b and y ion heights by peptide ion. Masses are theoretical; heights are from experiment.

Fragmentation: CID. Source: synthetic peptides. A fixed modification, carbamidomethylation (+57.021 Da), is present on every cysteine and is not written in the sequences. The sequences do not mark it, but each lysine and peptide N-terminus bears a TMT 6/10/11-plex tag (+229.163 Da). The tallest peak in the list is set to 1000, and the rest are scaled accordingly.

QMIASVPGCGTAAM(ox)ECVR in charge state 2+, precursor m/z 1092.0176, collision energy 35
<peaks>
358.229 → 91 "b1"
489.269 → 182 "b2"
602.353 → 273 "b3"
673.390 → 318 "b4"
760.422 → 409 "b5"
859.491 → 500 "b6"
1010.439 → 45 "y9"
1324.544 → 1000 "y12"
1423.613 → 45 "y13"
1510.645 → 136 "y14"
1581.682 → 136 "y15"
</peaks>

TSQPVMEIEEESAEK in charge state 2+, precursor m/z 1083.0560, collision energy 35
<peaks>
331.218 → 20 "b1"
376.276 → 130 "y1"
418.250 → 40 "b2"
505.318 → 60 "y2"
525.761 → 10 "y7++"
546.308 → 230 "b3"
576.355 → 60 "y3"
643.361 → 20 "b4"
663.387 → 170 "y4"
742.430 → 130 "b5"
792.430 → 90 "y5"
873.470 → 90 "b6"
874.435 → 30 "y13++"
917.951 → 20 "y14++"
921.473 → 150 "y6"
1002.513 → 220 "b7"
1050.515 → 1000 "y7"
1115.597 → 100 "b8"
1163.599 → 200 "y8"
1244.639 → 100 "b9"
1292.642 → 90 "y9"
1373.682 → 90 "b10"
1423.682 → 160 "y10"
1502.725 → 130 "b11"
1522.751 → 30 "y11"
1589.757 → 30 "b12"
1619.804 → 340 "y12"
1660.794 → 30 "b13"
1789.836 → 80 "b14"
1834.894 → 50 "y14"
</peaks>

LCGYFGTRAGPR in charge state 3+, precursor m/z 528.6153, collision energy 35
<peaks>
175.119 → 50 "y1"
272.172 → 20 "y2"
329.193 → 70 "y3"
343.254 → 130 "b1"
357.704 → 20 "y7++"
400.230 → 190 "y4"
431.238 → 60 "y8++"
503.285 → 150 "b2"
512.770 → 230 "y9++"
541.281 → 100 "y10++"
556.331 → 40 "y5"
560.306 → 270 "b3"
592.808 → 130 "b8++"
621.296 → 290 "y11++"
628.326 → 70 "b9++"
656.837 → 100 "b10++"
657.379 → 80 "y6"
705.364 → 230 "b11++"
714.401 → 1000 "y7"
723.370 → 340 "b4"
870.438 → 50 "b5"
927.460 → 30 "b6"
1028.507 → 10 "b7"
</peaks>

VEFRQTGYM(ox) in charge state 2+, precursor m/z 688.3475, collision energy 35
<peaks>
329.239 → 333 "b1"
458.281 → 1000 "b2"
605.350 → 1000 "b3"
615.244 → 667 "y5"
918.414 → 667 "y7"
1047.456 → 333 "y8"
</peaks>

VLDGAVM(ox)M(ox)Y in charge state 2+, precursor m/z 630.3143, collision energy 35
<peaks>
329.117 → 342 "y2"
442.323 → 105 "b2"
476.152 → 776 "y3"
557.350 → 66 "b3"
575.220 → 421 "y4"
614.371 → 92 "b4"
646.258 → 26 "y5"
685.408 → 250 "b5"
703.279 → 92 "y6"
784.477 → 1000 "b6"
818.306 → 79 "y7"
931.390 → 592 "y8"
1078.547 → 39 "b8"
</peaks>

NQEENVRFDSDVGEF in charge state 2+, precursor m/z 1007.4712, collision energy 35
<peaks>
344.213 → 20 "b1"
472.272 → 20 "b2"
550.288 → 50 "b7++"
601.314 → 60 "b3"
623.823 → 10 "b8++"
653.278 → 20 "y6"
681.336 → 460 "b9++"
724.852 → 30 "b10++"
730.357 → 60 "b4"
771.839 → 60 "y13++"
782.365 → 1000 "b11++"
831.900 → 70 "b12++"
835.868 → 10 "y14++"
844.400 → 70 "b5"
860.410 → 100 "b13++"
915.373 → 30 "y8"
924.932 → 390 "b14++"
943.468 → 230 "b6"
1071.474 → 30 "y9"
1099.569 → 20 "b7"
1170.543 → 20 "y10"
1284.585 → 50 "y11"
1361.665 → 30 "b9"
1413.628 → 20 "y12"
1542.671 → 20 "y13"
</peaks>

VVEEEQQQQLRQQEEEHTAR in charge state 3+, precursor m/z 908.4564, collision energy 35
<peaks>
329.239 → 182 "b1"
347.204 → 10 "y3"
428.307 → 162 "b2"
484.263 → 182 "y4"
557.350 → 263 "b3"
564.257 → 20 "y9++"
613.305 → 263 "y5"
642.308 → 40 "y10++"
686.392 → 323 "b4"
698.850 → 81 "y11++"
742.348 → 182 "y6"
762.879 → 81 "y12++"
798.931 → 222 "b11++"
815.435 → 374 "b5"
826.909 → 333 "y13++"
862.960 → 131 "b12++"
871.390 → 81 "y7"
890.938 → 424 "y14++"
926.989 → 101 "b13++"
943.493 → 151 "b6"
954.967 → 252 "y15++"
991.511 → 465 "b14++"
999.449 → 61 "y8"
1019.488 → 333 "y16++"
1056.032 → 677 "b15++"
1071.552 → 151 "b7"
1084.010 → 313 "y17++"
1120.553 → 697 "b16++"
1127.508 → 131 "y9"
1148.531 → 242 "y18++"
1189.083 → 212 "b17++"
1198.065 → 1000 "y19++"
1199.611 → 333 "b8"
1239.607 → 141 "b18++"
1275.125 → 293 "b19++"
1283.609 → 980 "y10"
1327.669 → 51 "b9"
1396.693 → 10 "y11"
1440.753 → 61 "b10"
1852.971 → 10 "b13"
</peaks>

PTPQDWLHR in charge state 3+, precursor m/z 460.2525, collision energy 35
<peaks>
156.593 → 40 "y2++"
175.119 → 140 "y1"
213.135 → 40 "y3++"
306.174 → 250 "y4++"
312.178 → 470 "y2"
327.223 → 30 "b1"
363.688 → 150 "y5++"
425.262 → 650 "y3"
427.717 → 70 "y6++"
428.271 → 1000 "b2"
476.243 → 230 "y7++"
525.323 → 20 "b3"
526.767 → 30 "y8++"
602.819 → 200 "b8++"
611.341 → 410 "y4"
653.382 → 170 "b4"
726.368 → 480 "y5"
768.409 → 480 "b5"
854.427 → 40 "y6"
954.488 → 80 "b6"
1067.572 → 50 "b7"
</peaks>

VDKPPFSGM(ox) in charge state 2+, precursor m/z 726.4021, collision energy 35
<peaks>
329.239 → 120 "b1"
444.266 → 1000 "b2"
449.792 → 50 "b4++"
457.175 → 10 "y4"
498.318 → 50 "b5++"
554.228 → 30 "y5"
562.286 → 20 "y8++"
571.852 → 580 "b6++"
615.368 → 480 "b7++"
643.879 → 410 "b8++"
651.281 → 500 "y6"
801.523 → 560 "b3"
898.576 → 20 "b4"
1008.539 → 560 "y7"
1123.566 → 110 "y8"
1142.697 → 30 "b6"
1229.729 → 50 "b7"
</peaks>